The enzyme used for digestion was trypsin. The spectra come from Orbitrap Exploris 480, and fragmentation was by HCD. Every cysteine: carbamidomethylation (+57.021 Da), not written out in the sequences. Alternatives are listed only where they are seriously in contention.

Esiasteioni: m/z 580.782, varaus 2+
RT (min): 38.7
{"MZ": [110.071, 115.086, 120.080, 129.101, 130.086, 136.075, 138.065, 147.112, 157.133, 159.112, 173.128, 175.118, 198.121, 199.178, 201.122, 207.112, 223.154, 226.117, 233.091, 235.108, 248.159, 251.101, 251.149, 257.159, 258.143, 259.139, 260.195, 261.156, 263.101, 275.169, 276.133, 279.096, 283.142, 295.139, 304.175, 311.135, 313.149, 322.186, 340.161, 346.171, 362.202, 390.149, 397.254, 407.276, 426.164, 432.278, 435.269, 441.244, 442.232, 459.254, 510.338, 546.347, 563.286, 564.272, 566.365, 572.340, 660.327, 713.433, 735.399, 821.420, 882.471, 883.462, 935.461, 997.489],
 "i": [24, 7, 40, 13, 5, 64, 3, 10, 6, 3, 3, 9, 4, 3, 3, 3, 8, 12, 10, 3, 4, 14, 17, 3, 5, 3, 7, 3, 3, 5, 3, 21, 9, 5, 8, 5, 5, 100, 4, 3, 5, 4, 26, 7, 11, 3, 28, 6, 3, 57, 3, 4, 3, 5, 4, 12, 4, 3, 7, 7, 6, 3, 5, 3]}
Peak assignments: y(1) = 147.112, y(2) = 275.169, y(3) = 362.202, y(4) = 459.254, y(5) = 572.340, y(6) = 735.399, y(7) = 882.471, y(8) = 997.489, b(2) = 279.096, b(3) = 426.164, y(1)-H2O = 129.101, y(1)-NH3 = 130.086, y(2)-H2O = 257.159, y(2)-NH3 = 258.143, y(4)-H2O = 441.244, y(4)-NH3 = 442.232, a(2) = 251.101, int(DF-CO) = 235.108, int(DF) = 263.101, int(FY-CO) = 283.142, int(PSQ-H2O) = 295.139, int(FY) = 311.135, int(PSQ) = 313.149, F immonium = 120.080, Y immonium = 136.075
Putative peptide: YDFYIPSQK (secure, 99%)
Elemental formula: C56H77N11O16
Calculated mass: 1159.5550 Da
Share of listed intensity explained: 47%
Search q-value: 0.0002
Precursor neutral mass: 1159.549 Da
Stretches of unproven order: none